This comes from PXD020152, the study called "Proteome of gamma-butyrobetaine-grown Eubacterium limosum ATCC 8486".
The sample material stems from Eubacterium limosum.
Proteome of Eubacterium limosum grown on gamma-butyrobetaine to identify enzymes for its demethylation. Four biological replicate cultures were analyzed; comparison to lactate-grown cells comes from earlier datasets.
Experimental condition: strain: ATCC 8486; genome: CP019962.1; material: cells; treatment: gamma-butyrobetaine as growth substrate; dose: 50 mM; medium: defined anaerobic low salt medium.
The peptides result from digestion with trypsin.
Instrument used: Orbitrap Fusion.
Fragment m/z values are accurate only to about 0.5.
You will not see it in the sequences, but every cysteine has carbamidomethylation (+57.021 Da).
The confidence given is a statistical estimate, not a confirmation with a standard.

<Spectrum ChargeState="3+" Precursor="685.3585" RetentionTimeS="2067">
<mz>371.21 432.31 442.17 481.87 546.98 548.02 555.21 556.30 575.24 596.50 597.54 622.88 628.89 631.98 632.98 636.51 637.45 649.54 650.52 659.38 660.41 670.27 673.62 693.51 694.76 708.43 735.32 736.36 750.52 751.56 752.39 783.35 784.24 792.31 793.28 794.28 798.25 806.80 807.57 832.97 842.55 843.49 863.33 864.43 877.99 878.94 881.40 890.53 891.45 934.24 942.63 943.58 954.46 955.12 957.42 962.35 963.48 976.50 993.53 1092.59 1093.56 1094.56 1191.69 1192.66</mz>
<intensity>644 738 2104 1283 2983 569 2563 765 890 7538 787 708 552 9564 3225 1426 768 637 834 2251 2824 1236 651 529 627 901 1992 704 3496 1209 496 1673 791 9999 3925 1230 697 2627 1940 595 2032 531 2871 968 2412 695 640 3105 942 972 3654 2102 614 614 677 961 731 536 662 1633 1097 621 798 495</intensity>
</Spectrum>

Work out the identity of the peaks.
371.21 b4, 432.31 y8^2, 442.17 b5, 481.87 y9^2, 546.98 b11^2, 555.21 b6, 556.30 b6+i, 575.24 y5, 596.50 b12^2, 622.88 b13-H2O^2, 631.98 b13^2, 636.51 y12^2, 660.41 b14^2, 670.27 b7, 735.32 y6, 736.36 y6+i, 750.52 y14^2, 783.35 b8, 784.24 b8+i, 792.31 y7, 793.28 y7+i, 806.80 y15^2, 842.55 y16^2, 863.33 y8, 864.43 y8+i, 877.99 y17^2, 942.63 y18^2, 954.46 b19^2, 962.35 y9, 963.48 y9+i, 993.53 b10, 1092.59 b11, 1093.56 b11+i, 1191.69 b12, 1192.66 b12+i

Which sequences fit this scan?
AVEAAIDLPLVVAGCNNAEK
ID confidence: 99%

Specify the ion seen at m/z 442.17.
Peak m/z 442.17 -> b5: the first 5 residues (AVEAA), charge 1+.

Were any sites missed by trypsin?
Zero missed sites.